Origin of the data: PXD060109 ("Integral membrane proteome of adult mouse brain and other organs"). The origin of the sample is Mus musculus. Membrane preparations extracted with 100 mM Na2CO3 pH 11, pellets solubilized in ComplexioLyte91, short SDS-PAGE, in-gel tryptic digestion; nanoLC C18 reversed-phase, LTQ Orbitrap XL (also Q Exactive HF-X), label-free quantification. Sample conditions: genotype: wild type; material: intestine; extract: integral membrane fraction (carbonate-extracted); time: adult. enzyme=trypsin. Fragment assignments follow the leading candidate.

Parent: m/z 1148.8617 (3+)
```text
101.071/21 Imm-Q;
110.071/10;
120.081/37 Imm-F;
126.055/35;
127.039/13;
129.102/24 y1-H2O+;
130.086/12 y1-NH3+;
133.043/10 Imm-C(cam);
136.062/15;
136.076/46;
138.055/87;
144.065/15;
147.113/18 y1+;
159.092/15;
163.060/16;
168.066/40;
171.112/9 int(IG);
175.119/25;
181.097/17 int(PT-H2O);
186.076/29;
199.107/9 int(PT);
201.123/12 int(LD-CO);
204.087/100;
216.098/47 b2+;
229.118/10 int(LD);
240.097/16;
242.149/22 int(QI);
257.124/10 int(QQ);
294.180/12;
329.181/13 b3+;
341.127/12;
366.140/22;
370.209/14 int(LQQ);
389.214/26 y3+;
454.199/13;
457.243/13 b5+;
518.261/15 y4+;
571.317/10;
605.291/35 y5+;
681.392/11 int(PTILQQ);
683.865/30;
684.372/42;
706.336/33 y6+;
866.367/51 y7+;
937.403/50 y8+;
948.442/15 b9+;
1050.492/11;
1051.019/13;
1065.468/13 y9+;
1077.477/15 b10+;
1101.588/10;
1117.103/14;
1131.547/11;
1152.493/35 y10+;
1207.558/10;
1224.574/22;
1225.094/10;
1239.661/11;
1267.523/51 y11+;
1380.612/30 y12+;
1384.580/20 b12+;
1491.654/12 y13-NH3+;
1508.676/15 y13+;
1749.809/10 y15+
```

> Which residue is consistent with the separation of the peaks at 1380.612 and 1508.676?
gap=128.064; residue=glutamine (Q); residue mass=128.059

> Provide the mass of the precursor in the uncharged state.
3443.563 Da; that is (m/z − 1.00728) times 3.

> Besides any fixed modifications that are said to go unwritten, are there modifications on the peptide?
Yes. To report: carbamidomethylation on C12 and carbamidomethylation on C24.

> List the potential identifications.
1) SQIGASEFQEFC[Carbamidomethyl]PTILQQLDSQAC[Carbamidomethyl]TSENQK | very strong, 99%